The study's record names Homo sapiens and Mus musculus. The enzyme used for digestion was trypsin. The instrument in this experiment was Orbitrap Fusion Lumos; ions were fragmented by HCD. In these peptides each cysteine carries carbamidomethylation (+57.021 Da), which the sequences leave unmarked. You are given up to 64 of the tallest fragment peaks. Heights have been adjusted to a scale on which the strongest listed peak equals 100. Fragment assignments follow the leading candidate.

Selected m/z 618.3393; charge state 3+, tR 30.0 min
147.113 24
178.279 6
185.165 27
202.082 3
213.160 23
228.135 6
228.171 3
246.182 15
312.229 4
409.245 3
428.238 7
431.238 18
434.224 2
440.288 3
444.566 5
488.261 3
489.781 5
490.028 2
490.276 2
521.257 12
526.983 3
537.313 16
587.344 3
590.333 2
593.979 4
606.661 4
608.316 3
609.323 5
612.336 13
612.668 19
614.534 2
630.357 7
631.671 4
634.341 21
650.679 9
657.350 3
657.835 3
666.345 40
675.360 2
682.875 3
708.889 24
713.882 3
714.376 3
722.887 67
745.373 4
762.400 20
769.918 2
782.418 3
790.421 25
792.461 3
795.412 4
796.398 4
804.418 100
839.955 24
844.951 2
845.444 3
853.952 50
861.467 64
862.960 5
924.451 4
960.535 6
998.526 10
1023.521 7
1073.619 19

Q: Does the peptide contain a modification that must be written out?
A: The answer is no.

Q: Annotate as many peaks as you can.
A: 147.113 [y1], 246.182 [y2], 409.245 [y3], 792.461 [y7], 537.313 [y13³⁺], 609.323 [b10²⁺], 666.345 [b11²⁺], 722.887 [b12²⁺], 804.418 [b13²⁺], 853.952 [b14²⁺], 228.171 [y2-H2O], 657.835 [b11-NH3²⁺], 713.882 [b12-H2O²⁺], 714.376 [b12-NH3²⁺], 795.412 [b13-H2O²⁺], 844.951 [b14-H2O²⁺], 845.444 [b14-NH3²⁺], 612.336 [parent-H2O³⁺], 612.668 [parent-NH3³⁺], 228.135 [internal NL]

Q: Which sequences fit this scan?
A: {"QDRITRYQGVNLYVK": 0.99}